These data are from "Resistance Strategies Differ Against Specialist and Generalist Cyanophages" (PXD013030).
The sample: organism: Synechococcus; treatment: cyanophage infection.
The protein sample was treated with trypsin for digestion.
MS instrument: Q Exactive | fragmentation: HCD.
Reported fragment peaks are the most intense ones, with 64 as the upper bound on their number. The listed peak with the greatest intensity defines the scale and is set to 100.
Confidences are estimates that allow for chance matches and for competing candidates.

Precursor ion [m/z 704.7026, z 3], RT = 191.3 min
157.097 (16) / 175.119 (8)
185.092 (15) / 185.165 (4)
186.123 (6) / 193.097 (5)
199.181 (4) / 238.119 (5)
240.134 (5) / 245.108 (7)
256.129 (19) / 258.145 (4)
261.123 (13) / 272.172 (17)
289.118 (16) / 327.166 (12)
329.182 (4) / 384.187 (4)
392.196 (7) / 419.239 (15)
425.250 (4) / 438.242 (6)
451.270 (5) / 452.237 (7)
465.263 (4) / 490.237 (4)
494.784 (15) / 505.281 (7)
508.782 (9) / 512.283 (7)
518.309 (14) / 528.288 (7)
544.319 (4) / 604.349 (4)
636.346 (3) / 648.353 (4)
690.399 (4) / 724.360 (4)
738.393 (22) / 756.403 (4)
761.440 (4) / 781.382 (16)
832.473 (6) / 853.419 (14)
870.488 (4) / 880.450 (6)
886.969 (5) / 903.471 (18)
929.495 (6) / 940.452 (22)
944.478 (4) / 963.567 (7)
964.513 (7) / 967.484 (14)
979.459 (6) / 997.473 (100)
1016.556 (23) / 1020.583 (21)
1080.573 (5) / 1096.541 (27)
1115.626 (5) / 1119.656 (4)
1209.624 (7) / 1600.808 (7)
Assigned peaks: 175.119 = y1 +R | 272.172 = y2 +P | 419.239 = y3 +F | 518.309 = y4 +V | 853.419 = y6 +D[Carbamidomethyl]Y | 940.452 = y7 +S | 997.473 = y8 +G | 1096.541 = y9 +V | 1209.624 = y10 +L | 1600.808 = y13 +PFF | 964.513 = y17^2+ | 185.092 = b2 +SP | 256.129 = b3 +A | 327.166 = b4 +A | 384.187 = b5 +G | 512.283 = b6 +K | 756.403 = b8 +PF | 903.471 = b9 +F | 452.237 = b9^2+ | 1016.556 = b10 +L | 508.782 = b10^2+ | 1115.626 = b11 +V | 979.459 = y8-H2O | 490.237 = y8-H2O^2+ | 238.119 = b3-H2O | 738.393 = b8-H2O | 157.097 = a2 | 186.123 = int(GK) | 240.134 = int(PAA) | 392.196 = int(PFF) | 425.250 = int(PAAGK) | 505.281 = int(PFFL) | 604.349 = int(PFFLV)
Suggested sequence: SPAAGKPFFLVGSD[Carbamidomethyl]YVFPR (confidence 0.50)